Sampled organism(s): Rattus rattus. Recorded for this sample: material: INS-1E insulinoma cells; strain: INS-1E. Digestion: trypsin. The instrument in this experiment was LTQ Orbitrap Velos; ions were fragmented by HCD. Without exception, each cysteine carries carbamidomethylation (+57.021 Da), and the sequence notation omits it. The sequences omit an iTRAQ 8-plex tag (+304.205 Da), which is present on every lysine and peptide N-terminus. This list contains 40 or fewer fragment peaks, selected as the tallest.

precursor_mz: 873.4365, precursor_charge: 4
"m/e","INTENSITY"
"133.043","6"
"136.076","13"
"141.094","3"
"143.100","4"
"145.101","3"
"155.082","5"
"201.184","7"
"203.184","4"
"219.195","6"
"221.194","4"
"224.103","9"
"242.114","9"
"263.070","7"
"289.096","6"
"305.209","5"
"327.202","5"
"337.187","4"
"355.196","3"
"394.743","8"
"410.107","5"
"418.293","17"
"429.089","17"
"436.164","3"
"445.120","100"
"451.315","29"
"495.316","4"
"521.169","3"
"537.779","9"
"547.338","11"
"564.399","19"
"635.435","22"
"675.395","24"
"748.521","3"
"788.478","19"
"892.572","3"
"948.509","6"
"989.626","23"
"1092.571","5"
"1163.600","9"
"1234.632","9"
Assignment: IEQLCSGAAYCQFM(+15.99)DM(+15.99)LFPGSIALK
Confidence: 0.99
Alternatives: none found
Molecular formula: C140[13C]14H244N36[15N]2O45S4; Theoretical neutral mass: 3489.7266 Da; Error: -2.8 ppm; Backbone bonds with an ion: 13 of 24; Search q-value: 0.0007
Labelled peaks:
mz,ion
133.043,C(cam) immonium
136.076,Y immonium
155.082,internal-PG
224.103,internal-PGS-H2O
242.114,internal-PGS
263.070,internal-M(+15.99)D
289.096,internal-CQ
305.209,tag ion
355.196,internal-PGSI
410.107,internal-M(+15.99)DM(+15.99)
418.293,b1
436.164,internal-CQF
451.315,y1
495.316,y7^2
547.338,b2
564.399,y2
635.435,y3
675.395,b3
748.521,y4
788.478,b4
892.572,y6
948.509,b5
989.626,y7
1163.600,b8
1234.632,b9